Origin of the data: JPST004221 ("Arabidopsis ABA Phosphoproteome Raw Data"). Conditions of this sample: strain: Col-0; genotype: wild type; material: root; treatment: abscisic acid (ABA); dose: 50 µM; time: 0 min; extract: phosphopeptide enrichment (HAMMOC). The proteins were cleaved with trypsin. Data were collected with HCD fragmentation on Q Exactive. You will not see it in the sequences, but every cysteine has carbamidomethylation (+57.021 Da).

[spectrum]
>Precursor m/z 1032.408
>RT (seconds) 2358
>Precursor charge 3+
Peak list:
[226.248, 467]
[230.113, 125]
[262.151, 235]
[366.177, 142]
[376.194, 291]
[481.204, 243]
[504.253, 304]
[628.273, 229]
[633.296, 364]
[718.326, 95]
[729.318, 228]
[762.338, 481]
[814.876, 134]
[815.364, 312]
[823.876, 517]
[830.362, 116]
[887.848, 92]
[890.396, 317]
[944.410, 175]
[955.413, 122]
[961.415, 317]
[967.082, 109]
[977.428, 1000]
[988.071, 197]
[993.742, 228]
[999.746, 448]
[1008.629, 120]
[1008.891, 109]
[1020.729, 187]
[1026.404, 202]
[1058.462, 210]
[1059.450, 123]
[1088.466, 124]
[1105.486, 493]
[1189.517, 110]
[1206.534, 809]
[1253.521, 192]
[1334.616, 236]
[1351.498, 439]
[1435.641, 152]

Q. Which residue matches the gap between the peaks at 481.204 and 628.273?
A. The peaks are 147.069 apart, matching phenylalanine (F) with residue mass 147.068.

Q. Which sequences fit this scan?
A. LDHDFTTNNS[Phospho]GS[Phospho]PNTQTQSQEEQNSR
Confidence in the match: 98%

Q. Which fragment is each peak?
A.
262.151  y2 +SR
376.194  y3 +N
504.253  y4 +Q
633.296  y5 +E
762.338  y6 +E
890.396  y7 +Q
977.428  y8 +S
1105.486  y9 +Q
1206.534  y10 +T
1435.641  y12 +TQ
718.326  y12++
823.876  y14++ +PN
366.177  b3 +LDH
481.204  b4 +D
628.273  b5 +F
729.318  b6 +T
830.362  b7 +T
944.410  b8 +N
1058.462  b9 +N
1088.466  y9-NH3
1189.517  y10-NH3
815.364  y14-NH3++
1351.498  b12-H3PO4
999.746  prec-H3PO4+++
1026.404  prec-H2O+++
230.113  int TQ

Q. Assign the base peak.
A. The ion y8 accounts for m/z 977.428: the last 8 residues (SQEEQNSR), charge 1+.

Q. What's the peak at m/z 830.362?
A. The m/z 830.362 peak is b7, meaning the first 7 residues (LDHDFTT), charge 1+.

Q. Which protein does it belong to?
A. AT-hook motif nuclear-localized protein 15 (AHL15, Q9M2S3), residues 46 to 71.